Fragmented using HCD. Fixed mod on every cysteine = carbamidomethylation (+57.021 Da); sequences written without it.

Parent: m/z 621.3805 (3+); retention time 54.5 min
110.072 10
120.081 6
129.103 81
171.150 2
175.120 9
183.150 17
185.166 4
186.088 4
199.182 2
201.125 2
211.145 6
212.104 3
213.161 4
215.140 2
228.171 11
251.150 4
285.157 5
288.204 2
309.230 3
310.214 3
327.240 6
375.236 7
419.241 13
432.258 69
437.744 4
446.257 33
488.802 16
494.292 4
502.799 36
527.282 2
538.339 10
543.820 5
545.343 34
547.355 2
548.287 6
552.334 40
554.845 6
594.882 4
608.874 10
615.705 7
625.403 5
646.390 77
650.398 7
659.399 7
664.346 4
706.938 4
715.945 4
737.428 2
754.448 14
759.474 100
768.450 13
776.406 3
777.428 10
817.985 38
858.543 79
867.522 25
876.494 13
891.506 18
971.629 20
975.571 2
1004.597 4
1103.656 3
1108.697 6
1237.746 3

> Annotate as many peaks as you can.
{"y1+": 175.120, "y2+": 288.204, "y3+": 375.236, "y4+": 432.258, "y5+": 545.343, "y6+": 646.390, "y7+": 759.474, "y8+": 858.543, "y9+": 971.629, "y10+": 1108.697, "y10++": 554.845, "y14++": 768.450, "y15++": 817.985, "y16++": 867.522, "b2+": 228.171, "b3+": 327.240, "b6+": 625.403, "b7+": 754.448, "b8+": 891.506, "b8++": 446.257, "b9+": 1004.597, "b9++": 502.799, "b10+": 1103.656, "b10++": 552.334, "b11++": 608.874, "b12++": 659.399, "b13++": 715.945, "b2-NH3+": 211.145, "b3-H2O+": 309.230, "b3-NH3+": 310.214, "b7-NH3+": 737.428, "b8-NH3++": 437.744, "b10-NH3++": 543.820, "b12-H2O++": 650.398, "b13-H2O++": 706.938, "p-NH3+++": 615.705, "int LV-CO": 185.166, "int GQ": 186.088, "int SL": 201.125, "int LV": 213.161, "int IT": 215.140, "int HL": 251.150, "int VGQ": 285.157, "H immonium": 110.072}

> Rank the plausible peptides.
KVVGQIEHLVITLGSLR 0.99

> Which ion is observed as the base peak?
Ion: y7+. m/z: 759.474. Corresponds to the last 7 residues (ITLGSLR), charge 1+.

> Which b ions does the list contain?
b2, b3, b6, b7, b8, b9, b10, b11, b12 and b13.

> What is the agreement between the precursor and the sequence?
The expected m/z is 621.3789, making the error +2.5 ppm.